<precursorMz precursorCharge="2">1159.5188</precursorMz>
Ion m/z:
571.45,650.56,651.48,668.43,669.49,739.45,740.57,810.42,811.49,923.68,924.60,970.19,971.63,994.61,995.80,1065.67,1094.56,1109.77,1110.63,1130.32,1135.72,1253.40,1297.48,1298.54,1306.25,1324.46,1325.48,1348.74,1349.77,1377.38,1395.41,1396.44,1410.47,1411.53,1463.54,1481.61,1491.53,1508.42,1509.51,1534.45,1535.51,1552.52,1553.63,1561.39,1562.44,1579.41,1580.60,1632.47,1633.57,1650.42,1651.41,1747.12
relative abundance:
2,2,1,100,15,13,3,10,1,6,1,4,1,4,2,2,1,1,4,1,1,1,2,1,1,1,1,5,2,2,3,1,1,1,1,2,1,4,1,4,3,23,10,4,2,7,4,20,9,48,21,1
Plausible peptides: {"TVQS(ph)DDEDPWAAIAAPPPTTR": "50%", "T(ph)VQSDDEDPWAAIAAPPPTTR": "45%"}
Localization is not certain.
Measured neutral mass: 2317.023 Da
Fragment annotation for the leading candidate: 668.43 (y(6)), 1650.42 (b(15)), 1552.52 (b(15)-H3PO4), 1651.41 (b(15) iso1), 1632.47 (b(15)-H2O), 669.49 (y(6) iso1), 739.45 (y(7)), 810.42 (y(8)), 1553.63 (b(15)-H3PO4 iso1), 1579.41 (b(14)), 923.68 (y(9)), 1348.74 (y(13)), 970.19 (b(8)), 1508.42 (b(13)), 994.61 (y(10)), 1580.60 (b(14) iso1), 1395.41 (b(12)), 740.57 (y(7) iso1), 1349.77 (y(13) iso1), 1377.38 (b(12)-H2O), 1297.48 (b(12)-H3PO4), 995.80 (y(10) iso1), 1481.61 (b(14)-H3PO4), 1324.46 (b(11)), 1298.54 (b(12)-H3PO4 iso1), 924.60 (y(9) iso1), 1509.51 (b(13) iso1), 811.49 (y(8) iso1), 1396.44 (b(12) iso1), 1325.48 (b(11) iso1)

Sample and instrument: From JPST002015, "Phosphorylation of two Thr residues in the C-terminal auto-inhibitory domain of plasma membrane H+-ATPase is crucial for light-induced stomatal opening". The sample is from Arabidopsis thaliana. Guard cell protoplasts stopped with TCA; urea lysis, reduction/alkylation, Lys-C/trypsin digestion, phosphopeptide enrichment by HAMMOC (lactic acid-modified titania); nanoLC-MS/MS on C18, LTQ-Orbitrap, DDA top-10. Conditions of this sample: material: guard cell protoplasts; extract: phosphopeptides (HAMMOC enrichment). Digested with trypsin. The instrument used was LTQ Orbitrap. Low-resolution MS/MS; allow 0.5 m/z on fragment masses.